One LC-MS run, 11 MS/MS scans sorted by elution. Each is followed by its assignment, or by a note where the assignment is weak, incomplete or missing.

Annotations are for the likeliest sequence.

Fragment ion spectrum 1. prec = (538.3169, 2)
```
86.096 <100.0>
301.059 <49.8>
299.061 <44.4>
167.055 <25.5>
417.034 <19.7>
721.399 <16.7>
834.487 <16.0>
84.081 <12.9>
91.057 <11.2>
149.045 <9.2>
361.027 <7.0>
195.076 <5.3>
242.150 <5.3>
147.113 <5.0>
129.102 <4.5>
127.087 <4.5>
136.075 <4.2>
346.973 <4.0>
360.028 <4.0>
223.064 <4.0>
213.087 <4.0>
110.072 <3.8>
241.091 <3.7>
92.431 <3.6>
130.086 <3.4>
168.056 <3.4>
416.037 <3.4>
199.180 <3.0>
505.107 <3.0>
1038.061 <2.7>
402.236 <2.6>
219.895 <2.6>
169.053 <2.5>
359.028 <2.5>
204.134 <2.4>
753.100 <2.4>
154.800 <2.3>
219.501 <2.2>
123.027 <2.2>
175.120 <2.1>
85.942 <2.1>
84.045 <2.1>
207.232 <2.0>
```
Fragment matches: -
Putative peptide: no confident match

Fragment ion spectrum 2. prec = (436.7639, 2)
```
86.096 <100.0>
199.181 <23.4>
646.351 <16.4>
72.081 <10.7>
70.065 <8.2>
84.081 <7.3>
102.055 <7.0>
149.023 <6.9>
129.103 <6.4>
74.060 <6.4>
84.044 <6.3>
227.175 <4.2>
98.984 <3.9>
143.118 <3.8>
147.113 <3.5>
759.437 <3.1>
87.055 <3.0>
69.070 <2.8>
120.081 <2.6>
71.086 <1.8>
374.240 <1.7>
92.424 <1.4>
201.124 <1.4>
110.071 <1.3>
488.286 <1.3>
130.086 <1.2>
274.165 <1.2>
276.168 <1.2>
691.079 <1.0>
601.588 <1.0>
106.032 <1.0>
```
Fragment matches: 84.081 [Imm-K-NH3] | 86.096 [Imm-L/I] | 87.055 [Imm-N] | 129.103 [y1-H2O] | 130.086 [y1-NH3] | 147.113 [y1] | 199.181 [a2] | 201.124 [internal LS] | 227.175 [b2] | 374.240 [y4] | 488.286 [y5] | 646.351 [y7] | 759.437 [y8]
Putative peptide: ILSANGGIK
Est. probability: 0.90
Mass error: +0.6 ppm | Share of listed intensity explained: 72% | Order not fixed by the main ion series: S3-A4, G6-I8

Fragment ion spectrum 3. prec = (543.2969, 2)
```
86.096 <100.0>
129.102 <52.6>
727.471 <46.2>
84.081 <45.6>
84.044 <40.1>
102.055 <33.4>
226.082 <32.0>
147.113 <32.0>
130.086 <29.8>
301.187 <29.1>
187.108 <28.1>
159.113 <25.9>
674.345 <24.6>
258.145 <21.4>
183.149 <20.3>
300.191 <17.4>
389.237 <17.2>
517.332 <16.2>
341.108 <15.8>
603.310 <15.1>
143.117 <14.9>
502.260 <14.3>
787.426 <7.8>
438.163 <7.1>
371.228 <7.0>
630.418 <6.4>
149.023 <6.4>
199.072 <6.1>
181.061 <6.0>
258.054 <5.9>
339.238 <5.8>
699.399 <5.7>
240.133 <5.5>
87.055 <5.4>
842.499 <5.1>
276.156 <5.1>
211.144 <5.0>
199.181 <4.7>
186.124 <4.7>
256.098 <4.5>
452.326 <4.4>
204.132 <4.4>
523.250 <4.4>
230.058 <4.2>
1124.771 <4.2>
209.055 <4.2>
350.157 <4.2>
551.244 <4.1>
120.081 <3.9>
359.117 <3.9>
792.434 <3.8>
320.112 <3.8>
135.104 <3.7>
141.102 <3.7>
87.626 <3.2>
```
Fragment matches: 84.044 [Imm-E-H2O] | 84.081 [Imm-K-NH3] | 86.096 [Imm-L/I] | 87.055 [Imm-N] | 102.055 [a1] | 129.102 [y1-H2O] | 130.086 [y1-NH3] | 147.113 [y1] | 183.149 [internal PI-CO] | 211.144 [internal PI] | 226.082 [b2-H2O] | 258.145 [y2-H2O] | 276.156 [y2] | 339.238 [internal PIK] | 341.108 [b3-H2O] | 359.117 [b3] | 371.228 [y3-H2O] | 389.237 [y3] | 438.163 [b4-H2O] | 452.326 [internal PIKL] | 517.332 [y4] | 551.244 [b5-H2O] | 630.418 [y5] | 727.471 [y6] | 792.434 [b7-H2O] | 842.499 [y7]
Putative peptide: ENDPIKLEK
Est. probability: 0.99
Mass error: +2.6 ppm | Share of listed intensity explained: 68% | Order not fixed by the main ion series: E1-N2

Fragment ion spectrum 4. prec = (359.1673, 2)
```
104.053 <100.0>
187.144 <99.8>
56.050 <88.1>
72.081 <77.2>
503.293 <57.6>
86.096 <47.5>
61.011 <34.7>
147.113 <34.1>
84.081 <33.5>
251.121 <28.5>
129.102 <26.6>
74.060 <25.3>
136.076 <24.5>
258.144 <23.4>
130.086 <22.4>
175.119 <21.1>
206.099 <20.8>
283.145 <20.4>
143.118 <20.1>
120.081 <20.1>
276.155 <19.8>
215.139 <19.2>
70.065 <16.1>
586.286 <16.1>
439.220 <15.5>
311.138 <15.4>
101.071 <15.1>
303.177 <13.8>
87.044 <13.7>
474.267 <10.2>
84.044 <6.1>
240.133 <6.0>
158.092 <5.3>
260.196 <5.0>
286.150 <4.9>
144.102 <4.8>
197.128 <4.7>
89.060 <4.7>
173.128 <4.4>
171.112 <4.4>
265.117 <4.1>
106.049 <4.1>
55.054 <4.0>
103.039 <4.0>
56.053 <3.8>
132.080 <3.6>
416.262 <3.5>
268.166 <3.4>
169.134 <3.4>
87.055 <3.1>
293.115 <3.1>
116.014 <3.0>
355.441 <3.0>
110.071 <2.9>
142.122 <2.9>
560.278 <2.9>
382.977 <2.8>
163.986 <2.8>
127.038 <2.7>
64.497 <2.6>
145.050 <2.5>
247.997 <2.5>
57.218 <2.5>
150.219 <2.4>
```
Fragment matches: -
Putative peptide: unidentified

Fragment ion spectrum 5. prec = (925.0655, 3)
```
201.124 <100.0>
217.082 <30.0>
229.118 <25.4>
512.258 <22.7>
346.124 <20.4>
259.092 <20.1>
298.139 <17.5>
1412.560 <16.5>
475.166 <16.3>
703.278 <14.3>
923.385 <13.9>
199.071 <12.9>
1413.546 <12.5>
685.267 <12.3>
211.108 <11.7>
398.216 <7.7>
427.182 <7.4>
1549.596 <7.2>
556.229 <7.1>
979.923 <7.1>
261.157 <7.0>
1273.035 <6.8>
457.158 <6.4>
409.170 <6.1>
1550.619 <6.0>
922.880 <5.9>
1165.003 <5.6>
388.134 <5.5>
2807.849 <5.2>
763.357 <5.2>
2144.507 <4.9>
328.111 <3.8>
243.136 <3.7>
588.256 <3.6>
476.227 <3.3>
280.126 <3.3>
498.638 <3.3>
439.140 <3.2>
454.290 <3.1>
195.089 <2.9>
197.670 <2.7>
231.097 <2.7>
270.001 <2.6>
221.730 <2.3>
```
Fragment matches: 195.089 [internal HG] | 199.071 [internal SE-H2O] | 201.124 [a2] | 211.108 [b2-H2O] | 217.082 [internal SE] | 229.118 [b2] | 231.097 [internal EE-CO] | 243.136 [internal EI] | 259.092 [internal EE] | 261.157 [y3] | 298.139 [b3-H2O] | 328.111 [internal SEE-H2O] | 346.124 [internal SEE] | 388.134 [internal EEE] | 398.216 [y4] | 427.182 [b4-H2O] | 475.166 [internal SEEE] | 512.258 [y6] | 556.229 [b5-H2O] | 685.267 [b6-H2O] | 703.278 [b6] | 763.357 [y9] | 922.880 [y20²⁺] | 923.385 [y10] | 1165.003 [y24²⁺] | 1273.035 [y26²⁺] | 1412.560 [y16] | 1549.596 [y17]
Putative peptide: EVSEEEILASHHGGGTGC(cam)C(cam)GGHGGHGGK
Est. probability: 0.90
Mass error: +0.6 ppm | Share of listed intensity explained: 84% | Order not fixed by the main ion series: E1-V2, S3-E4, A9-H11, G13-C18, G20-H22, G26-K28

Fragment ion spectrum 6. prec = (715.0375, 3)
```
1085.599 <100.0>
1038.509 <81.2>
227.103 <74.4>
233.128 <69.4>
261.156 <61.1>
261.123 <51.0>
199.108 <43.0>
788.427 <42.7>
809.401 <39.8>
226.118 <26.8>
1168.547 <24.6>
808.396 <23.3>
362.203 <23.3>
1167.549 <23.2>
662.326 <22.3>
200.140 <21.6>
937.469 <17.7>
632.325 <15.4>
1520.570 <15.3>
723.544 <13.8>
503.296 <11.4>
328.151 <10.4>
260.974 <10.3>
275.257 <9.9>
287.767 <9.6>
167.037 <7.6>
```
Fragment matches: 200.140 [b2] | 503.296 [y4] | 788.427 [y7] | 1085.599 [y10]
Putative peptide: AKADTEENKAPSIGVEQTVR
Est. probability: 0.90
Mass error: -0.5 ppm | Share of listed intensity explained: 21% | Order not fixed by the main ion series: A1-K2, A3-A10, P11-I13, G14-E16, Q17-R20

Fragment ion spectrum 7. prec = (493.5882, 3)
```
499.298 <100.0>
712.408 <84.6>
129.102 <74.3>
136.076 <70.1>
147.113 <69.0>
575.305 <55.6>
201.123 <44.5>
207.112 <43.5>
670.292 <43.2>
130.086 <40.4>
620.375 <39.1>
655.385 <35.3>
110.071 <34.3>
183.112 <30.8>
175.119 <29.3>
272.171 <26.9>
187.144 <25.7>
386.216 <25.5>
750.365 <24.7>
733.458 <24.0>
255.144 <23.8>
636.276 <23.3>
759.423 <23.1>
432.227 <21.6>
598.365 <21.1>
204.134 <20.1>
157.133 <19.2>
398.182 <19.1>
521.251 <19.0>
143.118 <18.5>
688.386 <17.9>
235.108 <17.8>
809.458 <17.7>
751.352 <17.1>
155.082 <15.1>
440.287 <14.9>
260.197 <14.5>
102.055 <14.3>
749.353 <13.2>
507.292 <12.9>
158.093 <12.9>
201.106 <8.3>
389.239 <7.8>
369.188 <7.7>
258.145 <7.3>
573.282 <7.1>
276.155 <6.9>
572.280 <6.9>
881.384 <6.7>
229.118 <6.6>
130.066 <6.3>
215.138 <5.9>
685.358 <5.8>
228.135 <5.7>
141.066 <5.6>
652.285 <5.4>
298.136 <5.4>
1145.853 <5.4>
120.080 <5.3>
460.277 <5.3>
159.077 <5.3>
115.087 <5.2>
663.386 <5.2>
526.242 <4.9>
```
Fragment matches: -
Putative peptide: unknown

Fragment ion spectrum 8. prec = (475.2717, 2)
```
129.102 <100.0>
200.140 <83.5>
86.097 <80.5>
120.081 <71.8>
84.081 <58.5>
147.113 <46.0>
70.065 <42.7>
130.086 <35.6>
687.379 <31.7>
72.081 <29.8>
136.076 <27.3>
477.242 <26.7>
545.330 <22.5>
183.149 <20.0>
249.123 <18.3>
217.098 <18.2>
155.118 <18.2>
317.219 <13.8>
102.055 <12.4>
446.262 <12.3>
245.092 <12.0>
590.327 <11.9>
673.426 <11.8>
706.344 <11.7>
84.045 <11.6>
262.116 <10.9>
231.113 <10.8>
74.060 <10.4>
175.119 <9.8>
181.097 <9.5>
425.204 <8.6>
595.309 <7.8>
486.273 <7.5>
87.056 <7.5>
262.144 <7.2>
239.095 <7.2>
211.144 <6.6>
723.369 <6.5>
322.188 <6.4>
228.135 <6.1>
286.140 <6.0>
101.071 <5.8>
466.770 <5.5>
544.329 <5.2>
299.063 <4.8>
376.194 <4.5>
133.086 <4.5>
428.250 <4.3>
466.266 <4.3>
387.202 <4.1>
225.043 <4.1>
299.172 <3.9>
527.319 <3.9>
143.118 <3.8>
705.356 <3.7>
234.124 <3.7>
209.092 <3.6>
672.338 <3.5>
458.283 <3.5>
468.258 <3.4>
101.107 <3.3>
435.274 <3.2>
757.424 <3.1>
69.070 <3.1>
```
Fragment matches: 72.081 [Imm-V] | 84.045 [Imm-E-H2O] | 84.081 [Imm-K-NH3] | 86.097 [Imm-L/I] | 101.107 [Imm-K] | 102.055 [a1] | 120.081 [Imm-F] | 129.102 [y1-H2O] | 130.086 [y1-NH3] | 147.113 [y1] | 249.123 [a2] | 286.140 [internal VEG] | 317.219 [y3] | 387.202 [b3-H2O] | 428.250 [y4-H2O] | 446.262 [y4] | 466.266 [p-H2O²⁺] | 486.273 [b4-H2O] | 527.319 [y5-H2O] | 545.330 [y5] | 672.338 [b6-H2O] | 673.426 [y6]
Putative peptide: EFKVEGIK
Est. probability: 0.95
Mass error: +0.9 ppm | Share of listed intensity explained: 53% | Order not fixed by the main ion series: E1-F2, G6-I7

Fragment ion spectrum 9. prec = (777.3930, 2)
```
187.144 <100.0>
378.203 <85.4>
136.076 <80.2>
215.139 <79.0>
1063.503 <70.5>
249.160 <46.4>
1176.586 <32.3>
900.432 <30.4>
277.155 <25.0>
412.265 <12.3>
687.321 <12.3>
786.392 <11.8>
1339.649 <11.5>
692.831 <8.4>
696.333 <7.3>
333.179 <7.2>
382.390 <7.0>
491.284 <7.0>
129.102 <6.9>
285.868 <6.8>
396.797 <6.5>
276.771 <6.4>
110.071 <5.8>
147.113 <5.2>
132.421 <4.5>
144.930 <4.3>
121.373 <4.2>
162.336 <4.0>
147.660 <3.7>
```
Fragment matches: 110.071 [Imm-H] | 129.102 [y1-H2O] | 136.076 [Imm-Y] | 147.113 [y1] | 187.144 [a2] | 215.139 [b2] | 249.160 [internal LY-CO] | 277.155 [internal LY] | 378.203 [b3] | 412.265 [y3] | 491.284 [b4] | 687.321 [y5] | 786.392 [y6] | 900.432 [y7] | 1063.503 [y8] | 1176.586 [y9] | 1339.649 [y10]
Putative peptide: TLYIYNVC(cam)DHKK
Est. probability: 0.99
Mass error: +0.4 ppm | Share of listed intensity explained: 90% | Order not fixed by the main ion series: T1-L2, C8-D9, H10-K11

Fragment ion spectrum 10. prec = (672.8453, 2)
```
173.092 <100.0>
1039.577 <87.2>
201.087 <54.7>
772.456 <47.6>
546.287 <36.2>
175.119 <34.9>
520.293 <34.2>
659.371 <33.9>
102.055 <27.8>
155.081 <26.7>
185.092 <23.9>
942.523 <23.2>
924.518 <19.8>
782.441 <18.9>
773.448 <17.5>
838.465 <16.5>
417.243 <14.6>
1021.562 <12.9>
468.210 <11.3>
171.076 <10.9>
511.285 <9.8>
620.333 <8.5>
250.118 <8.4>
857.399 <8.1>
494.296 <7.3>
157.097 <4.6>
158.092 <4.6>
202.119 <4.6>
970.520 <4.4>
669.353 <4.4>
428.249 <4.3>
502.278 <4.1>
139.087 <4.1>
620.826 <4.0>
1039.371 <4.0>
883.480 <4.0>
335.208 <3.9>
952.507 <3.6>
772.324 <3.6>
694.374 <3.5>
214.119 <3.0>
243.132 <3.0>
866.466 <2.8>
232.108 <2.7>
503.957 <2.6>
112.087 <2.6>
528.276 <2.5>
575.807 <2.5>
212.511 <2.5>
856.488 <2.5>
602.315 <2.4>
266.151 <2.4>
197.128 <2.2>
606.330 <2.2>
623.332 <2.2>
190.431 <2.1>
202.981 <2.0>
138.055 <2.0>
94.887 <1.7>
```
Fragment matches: -
Putative peptide: no reliable match

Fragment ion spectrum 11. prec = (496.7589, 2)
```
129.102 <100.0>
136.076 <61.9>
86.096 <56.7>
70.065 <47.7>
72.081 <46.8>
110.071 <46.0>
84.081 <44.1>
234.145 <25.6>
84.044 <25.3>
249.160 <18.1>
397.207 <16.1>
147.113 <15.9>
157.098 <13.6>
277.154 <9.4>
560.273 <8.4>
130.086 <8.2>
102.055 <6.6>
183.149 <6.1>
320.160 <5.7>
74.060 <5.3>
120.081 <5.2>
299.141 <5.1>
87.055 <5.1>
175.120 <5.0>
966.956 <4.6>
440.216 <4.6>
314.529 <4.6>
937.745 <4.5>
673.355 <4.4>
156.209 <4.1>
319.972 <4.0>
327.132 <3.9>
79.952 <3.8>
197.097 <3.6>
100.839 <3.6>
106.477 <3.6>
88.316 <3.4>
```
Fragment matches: 72.081 [Imm-V] | 84.081 [Imm-K-NH3] | 86.096 [Imm-L/I] | 129.102 [a2] | 130.086 [y1-NH3] | 136.076 [Imm-Y] | 147.113 [y1] | 157.098 [b2] | 234.145 [y2] | 249.160 [internal YL-CO] | 277.154 [internal YL] | 299.141 [internal YY-CO] | 320.160 [b3] | 327.132 [internal YY] | 397.207 [y3] | 440.216 [internal YLY] | 560.273 [y4] | 673.355 [y5]
Putative peptide: GVYLYYSK
Est. probability: 0.95
Mass error: +1.8 ppm | Share of listed intensity explained: 70% | Order not fixed by the main ion series: G1-V2

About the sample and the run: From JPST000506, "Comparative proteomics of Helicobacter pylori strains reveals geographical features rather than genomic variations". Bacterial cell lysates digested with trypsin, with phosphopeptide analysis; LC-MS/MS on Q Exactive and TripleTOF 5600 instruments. The sample: organism: Helicobacter pylori. Protease: trypsin.